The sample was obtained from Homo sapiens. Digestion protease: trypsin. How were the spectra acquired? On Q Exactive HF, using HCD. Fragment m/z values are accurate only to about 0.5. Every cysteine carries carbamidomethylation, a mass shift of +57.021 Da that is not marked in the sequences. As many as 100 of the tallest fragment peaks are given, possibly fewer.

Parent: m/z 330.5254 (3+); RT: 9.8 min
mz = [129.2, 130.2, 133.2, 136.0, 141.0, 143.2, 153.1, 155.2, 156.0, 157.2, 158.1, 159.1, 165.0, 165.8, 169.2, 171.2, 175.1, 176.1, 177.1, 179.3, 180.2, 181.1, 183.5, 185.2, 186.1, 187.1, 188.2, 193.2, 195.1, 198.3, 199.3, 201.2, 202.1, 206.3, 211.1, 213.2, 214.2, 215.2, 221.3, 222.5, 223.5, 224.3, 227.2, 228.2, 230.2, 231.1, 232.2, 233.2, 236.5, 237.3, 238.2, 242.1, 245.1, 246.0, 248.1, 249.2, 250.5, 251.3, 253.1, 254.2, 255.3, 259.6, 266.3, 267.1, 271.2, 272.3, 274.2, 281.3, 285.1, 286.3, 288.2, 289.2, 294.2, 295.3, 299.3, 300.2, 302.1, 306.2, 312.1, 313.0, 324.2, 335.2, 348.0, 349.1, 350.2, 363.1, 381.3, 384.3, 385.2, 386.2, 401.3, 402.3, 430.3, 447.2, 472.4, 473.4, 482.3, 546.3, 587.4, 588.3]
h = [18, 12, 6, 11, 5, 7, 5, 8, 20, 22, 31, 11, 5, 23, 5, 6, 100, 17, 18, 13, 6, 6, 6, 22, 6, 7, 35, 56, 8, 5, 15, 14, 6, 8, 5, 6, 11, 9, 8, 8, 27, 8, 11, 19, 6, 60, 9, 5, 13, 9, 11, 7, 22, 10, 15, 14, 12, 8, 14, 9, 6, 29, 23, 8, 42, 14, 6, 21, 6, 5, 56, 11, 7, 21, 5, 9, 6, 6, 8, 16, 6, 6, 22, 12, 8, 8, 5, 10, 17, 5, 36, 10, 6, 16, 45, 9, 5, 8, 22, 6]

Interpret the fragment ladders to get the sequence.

Given a precursor m/z of 330.5254 and a charge of 3+, the neutral mass equals 988.554 Da.

We read the y series from the C-terminus, starting from water plus a proton (19.018):
y1 175.1: +156.1 = R
y2 288.2: +113.1 = L/I
y3 401.3: +113.1 = L/I
y4 472.4: +71.1 = A
y5 587.4: +115.0 = D
From the final y ion to the whole peptide (MH+): 402.2 = a gap that this step does not resolve

That gives <402.2>DALLR; these steps do not settle the rest. I and L are not distinguished.

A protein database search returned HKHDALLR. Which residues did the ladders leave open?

402.2 = HKH (calculated 402.213)
Peptide mass: 988.557 Da (calculated).

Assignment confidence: confident, 99%
Assigned peaks: 158.1 is y1-NH3 | 175.1 is y1 | 238.2 is a2 | 248.1 is b2-H2O | 266.3 is b2 | 271.2 is y2-NH3 | 288.2 is y2 | 294.2 is y5++ | 295.3 is b5++ | 385.2 is b3-H2O | 401.3 is y3 | 402.3 is y3 isotope | 472.4 is y4 | 473.4 is y4 isotope | 587.4 is y5 | 588.3 is y5 isotope